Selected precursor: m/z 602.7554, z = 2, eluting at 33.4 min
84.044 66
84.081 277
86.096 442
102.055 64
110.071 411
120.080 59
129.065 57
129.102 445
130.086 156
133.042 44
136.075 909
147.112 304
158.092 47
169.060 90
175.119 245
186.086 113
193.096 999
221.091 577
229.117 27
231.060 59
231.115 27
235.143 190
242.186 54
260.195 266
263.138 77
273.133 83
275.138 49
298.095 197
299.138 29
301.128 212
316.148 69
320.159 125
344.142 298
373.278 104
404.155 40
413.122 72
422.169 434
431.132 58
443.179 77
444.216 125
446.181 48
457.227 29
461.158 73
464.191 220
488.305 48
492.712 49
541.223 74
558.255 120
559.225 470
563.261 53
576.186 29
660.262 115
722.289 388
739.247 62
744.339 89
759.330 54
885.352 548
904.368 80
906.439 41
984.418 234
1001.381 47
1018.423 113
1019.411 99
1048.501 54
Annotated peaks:
* 147.112 = y1
* 422.169 = y3
* 559.225 = y4
* 722.289 = y5
* 885.352 = y6
* 443.179 = y6^2
* 984.418 = y7
* 492.712 = y7^2
* 221.091 = b2
* 320.159 = b3
* 129.102 = y1-H2O
* 130.086 = y1-NH3
* 404.155 = y3-H2O
* 193.096 = a2
* 235.143 = internal YV-CO
* 263.138 = internal YV
* 273.133 = internal YH-CO
* 298.095 = internal HC[Carbamidomethyl]
* 301.128 = internal YH
* 413.122 = internal HC[Carbamidomethyl]D
* 461.158 = internal YHC[Carbamidomethyl]
* 464.191 = internal YYH
* 563.261 = internal VYYH
* 576.186 = internal YHC[Carbamidomethyl]D
* 84.081 = K-NH3 immonium
* 110.071 = H immonium
* 133.042 = C(cam) immonium
* 136.075 = Y immonium
Suggested sequence: GYVYYHC[Carbamidomethyl]DK
Reliability: firm, 99%
Competing matches: none close
Calculated mass: 1203.5019 Da; Precursor error: -4.7 ppm; Intensity explained: 69%; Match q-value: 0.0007; Stretches of unproven order: G1-Y2, C7-D8

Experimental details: The origin of the sample is Mytilus edulis. Recorded for this sample: material: digestive gland mitochondria; extract: phosphoprotein enrichment; treatment: hypoxia-reoxygenation (10 min anoxia, 15 min reoxygenation). enzyme=trypsin. Data were collected on Q Exactive.